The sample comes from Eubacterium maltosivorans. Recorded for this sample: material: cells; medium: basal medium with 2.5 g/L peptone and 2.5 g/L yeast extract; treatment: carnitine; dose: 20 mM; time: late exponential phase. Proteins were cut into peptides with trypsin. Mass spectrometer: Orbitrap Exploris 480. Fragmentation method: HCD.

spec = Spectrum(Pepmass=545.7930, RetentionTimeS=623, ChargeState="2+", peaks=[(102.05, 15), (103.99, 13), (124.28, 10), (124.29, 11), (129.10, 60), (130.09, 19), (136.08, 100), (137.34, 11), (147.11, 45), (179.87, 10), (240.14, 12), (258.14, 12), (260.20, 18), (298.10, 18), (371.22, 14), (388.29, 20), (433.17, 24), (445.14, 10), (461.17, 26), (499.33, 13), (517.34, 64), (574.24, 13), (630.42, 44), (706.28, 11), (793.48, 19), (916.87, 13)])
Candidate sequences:
* [Gln->pyro-Glu]-QGEYIEKIK: near certain
Formula: C50H79N11O16 | Calculated monoisotopic mass: 1089.5706 Da | Explained intensity: 82% | Cleavages seen: 6 of 8 | Protein: FprA family A-type flavoprotein (CPZ25_007960, A0A4P9C991) | Protein positions: 57-65 | Taxon: Eubacterium maltosivorans | Precursor neutral mass: 1089.571 Da | Residues the ladder does not order: Q1-E3
Ions assigned:
y1	147.11
y2	260.20
y3	388.29
y4	517.34
y5	630.42
y6	793.48
b3	298.10
b4	461.17
b5	574.24
y1-H2O	129.10
y1-NH3	130.09
y4-H2O	499.33
a4	433.17
int EK	258.14
imm(E)	102.05
imm(Y)	136.08